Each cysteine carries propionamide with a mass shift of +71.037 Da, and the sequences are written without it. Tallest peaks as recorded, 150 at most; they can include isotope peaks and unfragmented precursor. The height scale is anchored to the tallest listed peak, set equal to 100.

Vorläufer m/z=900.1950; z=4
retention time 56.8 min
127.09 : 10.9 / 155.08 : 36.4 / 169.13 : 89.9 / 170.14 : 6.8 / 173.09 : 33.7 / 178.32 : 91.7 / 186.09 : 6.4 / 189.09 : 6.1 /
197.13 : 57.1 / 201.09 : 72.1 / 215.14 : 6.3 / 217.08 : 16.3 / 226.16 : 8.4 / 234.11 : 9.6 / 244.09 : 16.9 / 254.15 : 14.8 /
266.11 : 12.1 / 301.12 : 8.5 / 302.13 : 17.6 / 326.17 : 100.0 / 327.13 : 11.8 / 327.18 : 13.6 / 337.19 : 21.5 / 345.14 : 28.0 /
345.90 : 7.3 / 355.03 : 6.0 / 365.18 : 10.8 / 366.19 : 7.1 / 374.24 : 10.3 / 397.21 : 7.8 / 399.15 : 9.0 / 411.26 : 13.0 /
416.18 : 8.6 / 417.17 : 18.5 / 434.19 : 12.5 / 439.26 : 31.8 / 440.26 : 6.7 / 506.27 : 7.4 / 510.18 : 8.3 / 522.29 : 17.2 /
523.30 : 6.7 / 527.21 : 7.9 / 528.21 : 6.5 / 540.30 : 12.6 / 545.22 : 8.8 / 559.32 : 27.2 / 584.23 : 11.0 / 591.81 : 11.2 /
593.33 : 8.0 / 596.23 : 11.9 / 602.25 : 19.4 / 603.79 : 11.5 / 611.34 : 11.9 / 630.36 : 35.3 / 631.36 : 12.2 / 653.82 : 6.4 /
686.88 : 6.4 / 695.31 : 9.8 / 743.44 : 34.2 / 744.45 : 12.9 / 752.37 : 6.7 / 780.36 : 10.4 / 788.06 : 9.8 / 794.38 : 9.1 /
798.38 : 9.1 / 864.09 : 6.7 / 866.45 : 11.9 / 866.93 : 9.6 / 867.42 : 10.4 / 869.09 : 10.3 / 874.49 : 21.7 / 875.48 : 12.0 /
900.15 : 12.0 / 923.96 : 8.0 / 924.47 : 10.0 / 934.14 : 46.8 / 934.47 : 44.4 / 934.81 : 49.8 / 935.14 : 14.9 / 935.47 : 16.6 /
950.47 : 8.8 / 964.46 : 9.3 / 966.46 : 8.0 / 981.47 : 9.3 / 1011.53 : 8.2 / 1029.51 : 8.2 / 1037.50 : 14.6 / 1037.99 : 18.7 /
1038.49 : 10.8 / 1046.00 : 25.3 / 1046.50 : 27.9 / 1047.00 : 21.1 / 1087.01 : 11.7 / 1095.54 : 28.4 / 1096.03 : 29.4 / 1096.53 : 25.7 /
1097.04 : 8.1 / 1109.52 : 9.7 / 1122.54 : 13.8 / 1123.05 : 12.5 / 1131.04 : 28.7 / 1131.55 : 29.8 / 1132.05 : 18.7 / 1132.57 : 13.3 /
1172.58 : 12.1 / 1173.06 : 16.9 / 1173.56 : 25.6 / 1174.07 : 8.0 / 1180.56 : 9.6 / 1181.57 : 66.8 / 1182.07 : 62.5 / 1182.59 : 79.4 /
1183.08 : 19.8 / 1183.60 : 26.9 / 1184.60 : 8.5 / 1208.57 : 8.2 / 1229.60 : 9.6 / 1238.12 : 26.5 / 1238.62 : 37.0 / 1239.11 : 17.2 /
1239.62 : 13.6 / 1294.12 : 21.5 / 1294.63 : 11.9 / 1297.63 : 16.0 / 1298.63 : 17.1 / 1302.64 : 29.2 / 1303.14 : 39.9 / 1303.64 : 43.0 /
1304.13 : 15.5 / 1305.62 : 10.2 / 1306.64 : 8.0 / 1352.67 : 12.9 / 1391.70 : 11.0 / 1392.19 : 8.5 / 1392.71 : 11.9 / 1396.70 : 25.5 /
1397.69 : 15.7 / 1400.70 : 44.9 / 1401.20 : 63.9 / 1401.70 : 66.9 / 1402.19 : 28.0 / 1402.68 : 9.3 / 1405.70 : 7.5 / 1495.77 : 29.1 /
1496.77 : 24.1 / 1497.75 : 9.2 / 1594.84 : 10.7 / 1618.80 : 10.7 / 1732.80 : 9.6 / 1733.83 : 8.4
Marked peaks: internal GP-CO at 127.09, internal GP at 155.08, internal PV-CO at 169.13, internal PV-CO iso1 at 170.14, a2 at 173.09, internal QG at 186.09, internal TD-CO at 189.09, internal PV at 197.13, b2 at 201.09, internal IT at 215.14, internal TD at 217.08, internal DQ at 244.09, internal GPV at 254.15, internal DQG at 301.12, b3 at 302.13, internal PVE at 326.17, internal TDQ-H2O at 327.13, internal PVE iso1 at 327.18, internal TDQ at 345.14, y3 at 374.24, b4-H2O at 399.15, b4 at 417.17, internal PVEI at 439.26, y9^2+ at 506.27, internal PVPVE at 522.29, b5-H2O at 527.21, internal PVEIT at 540.30, b5 at 545.22, y5 at 559.32, b6-H2O at 584.23, y11^2+ at 591.81, b6 at 602.25, internal PVEITA at 611.34, y6 at 630.36, y6 iso1 at 631.36, y7 at 743.44, y7 iso1 at 744.45, b8-H2O at 780.36, y22^3+ at 788.06, b8 at 798.38, y16^2+ at 866.45, y8 at 874.49, y8 iso1 at 875.48, y17^2+ at 923.96, y17^2+ iso1 at 924.47, y26^3+ at 934.14, y26^3+ iso1 at 934.47, y26^3+ iso2 at 934.81, y26^3+ iso3 at 935.14, y18^2+ at 981.47, y9 at 1011.53, y19-NH3^2+ at 1037.50, y19-NH3^2+ iso1 at 1037.99, y19-NH3^2+ iso2 at 1038.49, y19^2+ at 1046.00, y19^2+ iso1 at 1046.50, y19^2+ iso2 at 1047.00, y20-NH3^2+ at 1087.01, y20^2+ at 1095.54, y20^2+ iso1 at 1096.03, y20^2+ iso2 at 1096.53, y20^2+ iso3 at 1097.04, y21-NH3^2+ at 1122.54, y21-NH3^2+ iso1 at 1123.05, y21^2+ at 1131.04, y21^2+ iso1 at 1131.55, y21^2+ iso2 at 1132.05, y22-H2O^2+ at 1172.58, y22-NH3^2+ at 1173.06, y22-NH3^2+ iso1 at 1173.56, y22-NH3^2+ iso2 at 1174.07, y22^2+ at 1181.57, y22^2+ iso1 at 1182.07, b23^2+ at 1208.57, y23-NH3^2+ at 1229.60, y23^2+ at 1238.12, y23^2+ iso1 at 1238.62, y23^2+ iso2 at 1239.11, y23^2+ iso3 at 1239.62, b25^2+ at 1294.12, b25^2+ iso1 at 1294.63, y12 at 1297.63, y12 iso1 at 1298.63, y24^2+ at 1302.64, y24^2+ iso1 at 1303.14, y24^2+ iso2 at 1303.64, y24^2+ iso3 at 1304.13, b14-NH3 at 1391.70, y13 at 1396.70, y26^2+ at 1400.70, y26^2+ iso1 at 1401.20, y26^2+ iso2 at 1401.70, y26^2+ iso3 at 1402.19, y14 at 1495.77, y14 iso1 at 1496.77, y15 at 1594.84, b16-H2O at 1618.80, b17-H2O at 1733.83
Likeliest peptide: AETDQGPVPVEITAVEDDHVVVDGNHMLAGQNLK (very high)
Calculated mass: 3596.7417 Da | Error: +2.6 ppm | Explained intensity: 77% | Observed mass: 3596.751 Da | Termini: one end was not made by the enzyme | Order not shown by the fragments: A1-E2, P7-V8, P9-V10, G24-N25, G30-Q31, N32-K34

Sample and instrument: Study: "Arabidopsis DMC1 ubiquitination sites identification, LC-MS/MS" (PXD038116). Conditions of this sample: organism: Arabidopsis thaliana; material: recombinant DMC1 protein purified from Escherichia coli; treatment: in vitro ubiquitination assay. Protease for the digest: trypsin. Mass spectrometer used: Orbitrap Fusion Lumos.